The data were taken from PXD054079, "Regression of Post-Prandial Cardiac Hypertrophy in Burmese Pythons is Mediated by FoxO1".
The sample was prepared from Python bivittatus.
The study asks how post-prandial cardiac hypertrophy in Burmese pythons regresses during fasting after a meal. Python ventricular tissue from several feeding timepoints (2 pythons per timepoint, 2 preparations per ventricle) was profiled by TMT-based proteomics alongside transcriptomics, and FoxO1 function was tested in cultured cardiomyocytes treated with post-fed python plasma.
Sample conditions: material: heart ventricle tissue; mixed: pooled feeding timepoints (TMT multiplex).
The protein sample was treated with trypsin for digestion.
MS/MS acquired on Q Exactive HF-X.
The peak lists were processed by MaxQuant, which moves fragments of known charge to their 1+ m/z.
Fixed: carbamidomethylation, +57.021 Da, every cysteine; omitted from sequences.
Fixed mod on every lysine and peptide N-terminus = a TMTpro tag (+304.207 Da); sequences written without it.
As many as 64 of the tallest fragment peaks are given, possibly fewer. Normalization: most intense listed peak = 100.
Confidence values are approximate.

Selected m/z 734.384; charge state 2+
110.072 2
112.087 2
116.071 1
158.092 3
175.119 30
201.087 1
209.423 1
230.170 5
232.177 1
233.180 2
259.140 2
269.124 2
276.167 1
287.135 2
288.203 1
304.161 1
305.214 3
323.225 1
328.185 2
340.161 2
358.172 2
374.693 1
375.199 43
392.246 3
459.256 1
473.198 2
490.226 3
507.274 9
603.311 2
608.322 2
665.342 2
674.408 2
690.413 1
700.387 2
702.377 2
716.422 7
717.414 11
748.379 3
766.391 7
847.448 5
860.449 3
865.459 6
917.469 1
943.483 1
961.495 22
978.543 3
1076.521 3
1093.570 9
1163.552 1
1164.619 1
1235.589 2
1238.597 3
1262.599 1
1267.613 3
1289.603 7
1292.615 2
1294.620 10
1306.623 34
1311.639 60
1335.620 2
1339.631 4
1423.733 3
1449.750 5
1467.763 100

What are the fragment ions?
ion	m/z
imm R-NH3	112.09
y1-NH3	158.09
y1	175.12
y2-NH3	287.14
y2	304.16
whole tag	305.21
VLD internal	328.19
y3-NH3	358.17
y3	375.20
b1	392.25
y4-NH3	473.20
y4	490.23
b2	507.27
y5	603.31
b3	608.32
b4	665.34
y6	702.38
b5-H2O	748.38
b5	766.39
b6-H2O	847.45
y8	860.45
b6	865.46
y9-H2O	943.48
y9	961.50
b7	978.54
y10	1076.52
b8	1093.57
p	1467.76

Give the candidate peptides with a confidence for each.
SDTGTVLDAER
Match probability: 99%

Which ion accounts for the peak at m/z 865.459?
The identity of the m/z 865.459 peak is b6: the first 6 residues (SDTGTV), charge 1+.

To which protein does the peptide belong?
Microtubule-associated protein (MAP4, A0A9F5IVT9), residues 1638 to 1648.